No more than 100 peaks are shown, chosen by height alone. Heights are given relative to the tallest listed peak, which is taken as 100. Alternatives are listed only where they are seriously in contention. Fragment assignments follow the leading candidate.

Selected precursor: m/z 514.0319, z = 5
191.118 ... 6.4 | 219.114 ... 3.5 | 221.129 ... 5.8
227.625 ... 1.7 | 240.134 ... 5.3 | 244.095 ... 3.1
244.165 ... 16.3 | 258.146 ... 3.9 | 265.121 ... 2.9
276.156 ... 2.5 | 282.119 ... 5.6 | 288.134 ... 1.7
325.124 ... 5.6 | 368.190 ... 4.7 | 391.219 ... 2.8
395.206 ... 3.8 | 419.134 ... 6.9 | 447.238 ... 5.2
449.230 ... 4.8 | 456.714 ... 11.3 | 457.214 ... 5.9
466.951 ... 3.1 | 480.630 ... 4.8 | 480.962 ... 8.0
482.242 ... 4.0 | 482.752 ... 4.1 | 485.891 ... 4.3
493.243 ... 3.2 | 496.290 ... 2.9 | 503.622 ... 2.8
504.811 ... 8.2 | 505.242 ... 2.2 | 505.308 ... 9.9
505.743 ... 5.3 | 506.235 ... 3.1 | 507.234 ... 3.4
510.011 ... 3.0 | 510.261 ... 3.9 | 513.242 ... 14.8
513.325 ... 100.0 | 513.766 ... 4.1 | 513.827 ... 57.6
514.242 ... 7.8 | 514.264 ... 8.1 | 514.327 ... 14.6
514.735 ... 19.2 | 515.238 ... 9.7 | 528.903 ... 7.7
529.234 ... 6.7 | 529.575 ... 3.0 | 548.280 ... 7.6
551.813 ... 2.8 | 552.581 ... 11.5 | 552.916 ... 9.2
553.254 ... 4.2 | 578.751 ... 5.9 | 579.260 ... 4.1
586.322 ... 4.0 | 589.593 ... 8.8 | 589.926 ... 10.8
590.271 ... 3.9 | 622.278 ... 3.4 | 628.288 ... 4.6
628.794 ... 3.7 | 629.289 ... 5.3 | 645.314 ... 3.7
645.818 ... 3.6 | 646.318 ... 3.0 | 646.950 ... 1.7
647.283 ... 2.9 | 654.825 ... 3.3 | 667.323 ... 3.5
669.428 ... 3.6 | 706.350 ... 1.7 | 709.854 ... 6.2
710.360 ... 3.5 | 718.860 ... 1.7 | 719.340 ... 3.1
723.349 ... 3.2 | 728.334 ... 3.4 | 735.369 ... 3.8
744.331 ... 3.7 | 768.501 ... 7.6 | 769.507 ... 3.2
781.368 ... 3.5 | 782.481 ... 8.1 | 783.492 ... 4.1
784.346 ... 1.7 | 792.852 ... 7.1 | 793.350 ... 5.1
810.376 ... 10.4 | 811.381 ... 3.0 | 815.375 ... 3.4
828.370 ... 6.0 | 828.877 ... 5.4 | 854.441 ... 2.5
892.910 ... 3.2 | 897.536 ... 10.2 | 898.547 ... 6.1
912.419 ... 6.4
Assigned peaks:
276.156 y2
629.289 y5
815.375 y6
912.419 y7
456.714 y7++
728.334 y11++
485.891 y11+++
792.852 y12++
528.903 y12+++
828.370 y13++
552.581 y13+++
282.119 b3
395.206 b4
482.242 b5
667.323 b7
781.368 b8
258.146 y2-H2O
784.346 y12-NH3++
457.214 y7++ isotope
529.234 y12+++ isotope
552.916 y13+++ isotope
553.254 y13+++ 2nd isotope
793.350 y12++ isotope
828.877 y13++ isotope
Sequences that fit: {"GSHISQGNEAEEREEPWDHTEK with an M+1 precursor": "fairly confident"}
Elemental formula: C106H157N33O42
Calculated mass: 2564.1164 Da
Protein match: BRCA1-A complex subunit RAP80 (UIMC1, Q96RL1)
Protein's organism: Homo sapiens
Neutral mass: 2565.123 Da (M+1 peak)

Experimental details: Origin (species): Homo sapiens. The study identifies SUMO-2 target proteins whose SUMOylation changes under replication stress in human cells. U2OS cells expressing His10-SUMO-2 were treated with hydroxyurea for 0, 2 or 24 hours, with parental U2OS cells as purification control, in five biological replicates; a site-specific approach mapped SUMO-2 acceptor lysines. Sample conditions: strain: U2OS; treatment: hydroxyurea; time: 24 h; extract: His10-SUMO-2 conjugate purification (denaturing). Protein cleavage by trypsin. Fragmentation was done with HCD.